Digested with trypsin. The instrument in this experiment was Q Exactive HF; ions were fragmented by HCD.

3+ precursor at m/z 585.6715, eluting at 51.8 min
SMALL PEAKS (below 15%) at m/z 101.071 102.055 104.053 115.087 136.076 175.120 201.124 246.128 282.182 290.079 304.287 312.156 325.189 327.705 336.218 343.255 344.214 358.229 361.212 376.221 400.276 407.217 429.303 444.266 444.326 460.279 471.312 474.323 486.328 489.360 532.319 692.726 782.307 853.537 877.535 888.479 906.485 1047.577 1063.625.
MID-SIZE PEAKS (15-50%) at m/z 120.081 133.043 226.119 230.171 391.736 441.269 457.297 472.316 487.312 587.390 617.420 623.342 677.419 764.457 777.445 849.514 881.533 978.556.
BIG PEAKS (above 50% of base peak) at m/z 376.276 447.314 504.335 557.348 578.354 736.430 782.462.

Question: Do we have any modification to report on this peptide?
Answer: Yes. Mods: a TMT 6/10/11-plex tag on the N-terminus, carbamidomethylation on C7 and a TMT 6/10/11-plex tag on K10.

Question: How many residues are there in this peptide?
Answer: 10 residues long.

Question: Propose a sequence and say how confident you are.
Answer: {"(tmt)-MVYLLEC(cam)LQK(tmt)": 0.99}

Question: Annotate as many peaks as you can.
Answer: y1 = 376.276, y2 = 504.335, y3 = 617.420, y4 = 777.445, y5 = 906.485, b1 = 361.212, b2 = 460.279, b3 = 623.342, b4 = 736.430, b5 = 849.514, b6 = 978.556, y2-H2O = 486.328, y2-NH3 = 487.312, y5-H2O = 888.479, internal-VYL = 376.221, imm(Q) = 101.071, imm(E) = 102.055, imm(M) = 104.053, imm(C(cam)) = 133.043, imm(Y) = 136.076, tag ion = 230.171

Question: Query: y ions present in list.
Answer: y1, y2, y3, y4 and y5.

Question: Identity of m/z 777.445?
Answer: The peak at m/z 777.445 is y4: the last 4 residues (CLQK), charge 1+.

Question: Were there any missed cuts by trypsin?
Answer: No missed cleavages.